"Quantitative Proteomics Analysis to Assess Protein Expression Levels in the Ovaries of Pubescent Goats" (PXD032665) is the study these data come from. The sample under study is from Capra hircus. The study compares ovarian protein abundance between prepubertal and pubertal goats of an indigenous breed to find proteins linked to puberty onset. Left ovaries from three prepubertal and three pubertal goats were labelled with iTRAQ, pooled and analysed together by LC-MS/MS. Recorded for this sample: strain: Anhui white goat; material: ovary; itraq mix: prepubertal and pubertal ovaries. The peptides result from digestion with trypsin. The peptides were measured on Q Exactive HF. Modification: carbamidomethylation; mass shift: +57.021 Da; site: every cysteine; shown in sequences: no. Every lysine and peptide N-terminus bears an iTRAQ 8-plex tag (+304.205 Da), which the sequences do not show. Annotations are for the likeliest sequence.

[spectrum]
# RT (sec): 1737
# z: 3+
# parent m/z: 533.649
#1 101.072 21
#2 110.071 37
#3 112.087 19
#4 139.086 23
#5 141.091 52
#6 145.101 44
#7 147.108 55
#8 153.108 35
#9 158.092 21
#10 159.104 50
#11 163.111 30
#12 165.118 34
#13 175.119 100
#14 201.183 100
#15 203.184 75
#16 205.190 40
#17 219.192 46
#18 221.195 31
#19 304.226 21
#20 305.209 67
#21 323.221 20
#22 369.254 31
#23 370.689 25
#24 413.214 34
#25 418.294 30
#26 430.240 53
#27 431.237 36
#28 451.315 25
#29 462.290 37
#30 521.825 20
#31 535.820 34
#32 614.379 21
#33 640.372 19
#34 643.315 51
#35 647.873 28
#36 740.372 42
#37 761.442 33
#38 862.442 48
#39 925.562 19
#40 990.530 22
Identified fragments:
imm. R-NH3 112.087
y1-NH3 158.092
y1 175.119
tag ion 305.209
b1(2+) 369.254
y4-NH3 413.214
y4 430.240
b3(2+) 462.290
b4(2+) 535.820
y8 862.442
Putative peptide: KGEFVPGTR
Confidence: 0.98
Modified residues: only the fixed ones; Formula: C58[13C]14H119N19[15N]2O19; Bonds covered: 5 of 8; Measured neutral mass: 1597.925 Da